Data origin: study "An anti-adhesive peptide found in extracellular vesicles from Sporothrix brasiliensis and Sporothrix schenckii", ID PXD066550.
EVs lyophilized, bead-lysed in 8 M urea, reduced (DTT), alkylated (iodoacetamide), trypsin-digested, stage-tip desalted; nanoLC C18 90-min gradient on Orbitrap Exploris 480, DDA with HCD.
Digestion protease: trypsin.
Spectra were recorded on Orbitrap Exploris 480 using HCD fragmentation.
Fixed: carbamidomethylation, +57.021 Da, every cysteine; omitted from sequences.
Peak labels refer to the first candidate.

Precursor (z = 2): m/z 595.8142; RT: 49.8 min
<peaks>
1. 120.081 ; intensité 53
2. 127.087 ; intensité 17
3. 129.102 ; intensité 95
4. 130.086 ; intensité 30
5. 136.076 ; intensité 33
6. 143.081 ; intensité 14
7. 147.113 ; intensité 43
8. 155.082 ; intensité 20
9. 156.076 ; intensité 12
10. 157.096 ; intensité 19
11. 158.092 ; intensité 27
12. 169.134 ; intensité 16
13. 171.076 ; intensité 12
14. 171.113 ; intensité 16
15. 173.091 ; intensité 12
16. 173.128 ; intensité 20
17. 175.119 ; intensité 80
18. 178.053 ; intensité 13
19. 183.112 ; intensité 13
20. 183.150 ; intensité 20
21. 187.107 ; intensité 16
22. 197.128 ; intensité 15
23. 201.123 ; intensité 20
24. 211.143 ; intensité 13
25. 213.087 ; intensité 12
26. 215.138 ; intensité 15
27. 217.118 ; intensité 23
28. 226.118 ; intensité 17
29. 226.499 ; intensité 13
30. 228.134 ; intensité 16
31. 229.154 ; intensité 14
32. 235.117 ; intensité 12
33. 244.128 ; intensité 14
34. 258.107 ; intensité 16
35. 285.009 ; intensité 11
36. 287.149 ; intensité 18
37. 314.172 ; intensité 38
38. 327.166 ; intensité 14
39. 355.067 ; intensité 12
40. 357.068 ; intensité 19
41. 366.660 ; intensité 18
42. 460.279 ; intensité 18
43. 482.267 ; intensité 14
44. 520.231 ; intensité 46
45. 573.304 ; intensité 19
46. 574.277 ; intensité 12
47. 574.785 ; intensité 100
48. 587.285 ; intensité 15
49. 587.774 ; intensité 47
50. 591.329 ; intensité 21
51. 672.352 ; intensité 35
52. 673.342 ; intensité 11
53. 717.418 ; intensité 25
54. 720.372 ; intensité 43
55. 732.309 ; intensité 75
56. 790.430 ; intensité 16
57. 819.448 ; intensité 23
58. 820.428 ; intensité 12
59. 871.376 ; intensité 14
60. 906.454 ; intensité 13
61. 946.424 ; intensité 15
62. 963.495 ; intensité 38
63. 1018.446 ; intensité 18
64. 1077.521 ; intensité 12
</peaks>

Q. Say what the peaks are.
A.
- y1, 175.12
- y4, 460.28
- y5, 591.33
- y6, 720.37
- y7, 819.45
- y8, 906.45
- y9, 963.50
- y10, 1077.52
- b2, 228.13
- y1-NH3, 158.09

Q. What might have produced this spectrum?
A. LNGSVEMATLR
Estimated confidence: high
Other contenders: none found

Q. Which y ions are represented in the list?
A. y1, y4, y5, y6, y7, y8, y9 and y10.

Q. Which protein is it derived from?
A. Glycine cleavage system P protein (GCV2, A0ABP0CST8, Sporothrix eucalyptigena), residues 623 to 633; number of other genes with the same peptide: 1.